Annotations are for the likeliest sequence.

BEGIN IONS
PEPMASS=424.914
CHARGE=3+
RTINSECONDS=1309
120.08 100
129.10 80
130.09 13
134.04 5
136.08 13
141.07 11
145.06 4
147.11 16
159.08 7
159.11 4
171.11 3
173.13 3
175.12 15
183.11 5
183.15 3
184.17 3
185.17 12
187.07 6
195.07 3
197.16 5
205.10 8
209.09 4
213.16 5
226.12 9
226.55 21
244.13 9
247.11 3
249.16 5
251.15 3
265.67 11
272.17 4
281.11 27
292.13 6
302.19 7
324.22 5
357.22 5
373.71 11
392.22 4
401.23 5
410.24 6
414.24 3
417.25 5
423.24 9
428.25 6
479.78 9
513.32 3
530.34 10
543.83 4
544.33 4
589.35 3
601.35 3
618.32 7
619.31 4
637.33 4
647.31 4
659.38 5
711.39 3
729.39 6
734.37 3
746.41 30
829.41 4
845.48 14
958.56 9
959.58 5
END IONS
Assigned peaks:
| m/z | ion |
|---|---|
| 129.10 | y1-H2O |
| 130.09 | y1-NH3 |
| 147.11 | y1 |
| 159.08 | a2 |
| 187.07 | b2 |
| 244.13 | y2-NH3 |
| 265.67 | y4++ |
| 373.71 | y6++ |
| 401.23 | y10+++ |
| 410.24 | b4-H2O |
| 414.24 | y7-H2O++ |
| 417.25 | y3 |
| 423.24 | y7++ |
| 428.25 | b4 |
| 479.78 | y8++ |
| 513.32 | y4-NH3 |
| 530.34 | y4 |
| 543.83 | y9++ |
| 544.33 | y9++ iso1 |
| 601.35 | y10++ |
| 659.38 | y5 |
| 729.39 | y6-NH3 |
| 746.41 | y6 |
| 845.48 | y7 |
| 958.56 | y8 |
Shortlist:
  ADKLVSELRNK, near certain, 99%
Formula: C54H97N17O18
Matched intensity: 46%
Bonds covered: 9 of 10
Source protein: ABC-type Fe3+-hydroxamate transport system, periplasmic component (Ferpe_0795, H9UBL8)
Neutral mass: 1271.720 Da
Order not fixed by the main ion series: R9-N10

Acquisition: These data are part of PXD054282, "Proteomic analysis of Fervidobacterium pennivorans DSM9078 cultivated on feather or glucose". The sample is from Fervidobacterium pennivorans DSM 9078. Proteins were subjected to digestion with trypsin. The measurements were made on Orbitrap Exploris 480.